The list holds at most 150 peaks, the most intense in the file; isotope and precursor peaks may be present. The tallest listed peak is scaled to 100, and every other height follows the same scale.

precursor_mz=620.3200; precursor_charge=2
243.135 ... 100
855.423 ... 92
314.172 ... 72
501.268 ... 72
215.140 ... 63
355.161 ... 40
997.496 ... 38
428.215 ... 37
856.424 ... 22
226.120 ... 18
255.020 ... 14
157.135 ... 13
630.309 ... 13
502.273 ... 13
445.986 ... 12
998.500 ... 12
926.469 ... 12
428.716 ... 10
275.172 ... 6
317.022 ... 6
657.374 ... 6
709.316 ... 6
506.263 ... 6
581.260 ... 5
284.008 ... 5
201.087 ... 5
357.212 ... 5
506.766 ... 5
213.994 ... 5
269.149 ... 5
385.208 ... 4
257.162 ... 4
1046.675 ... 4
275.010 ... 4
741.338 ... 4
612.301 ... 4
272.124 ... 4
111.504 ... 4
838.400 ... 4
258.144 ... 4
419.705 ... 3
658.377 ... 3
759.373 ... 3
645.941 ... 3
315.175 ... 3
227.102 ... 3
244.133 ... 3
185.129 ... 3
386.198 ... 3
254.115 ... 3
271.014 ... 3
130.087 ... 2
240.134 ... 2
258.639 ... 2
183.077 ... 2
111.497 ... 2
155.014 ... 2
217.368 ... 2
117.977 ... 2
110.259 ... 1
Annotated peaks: 130.087 is y1-NH3; 183.077 is internal EA-H2O; 201.087 is internal EA; 215.140 is a2; 226.120 is internal PQ; 227.102 is internal EP; 240.134 is internal AAP; 243.135 is b2; 254.115 is internal EAA-H2O; 257.162 is y2-H2O; 258.144 is y2-NH3; 272.124 is internal EAA; 275.172 is y2; 314.172 is b3; 315.175 is b3 iso1; 355.161 is internal PQE; 357.212 is a4; 385.208 is b4; 419.705 is y7-NH3++; 428.215 is y7++; 428.716 is y7++ iso1; 501.268 is y4; 502.273 is y4 iso1; 581.260 is internal PQEPE; 612.301 is y5-H2O; 630.309 is y5; 709.316 is internal PQEPEQ; 741.338 is y6-NH3; 838.400 is y7-NH3; 855.423 is y7; 856.424 is y7 iso1; 997.496 is y9; 998.500 is y9 iso1
Ranking:
* IEAAPQEPEQK, probability 0.90
Modified residues: none | Theoretical neutral mass: 1238.6143 Da | Intensity explained: 84% | Bond coverage: 6 of 10 | Protein match: FLYWCH family member 2 (FLYWCH2, Q96CP2) | Protein positions: 91-101 | Precursor neutral mass: 1238.625 Da

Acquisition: The material is from Homo sapiens. Ions fragmented via HCD.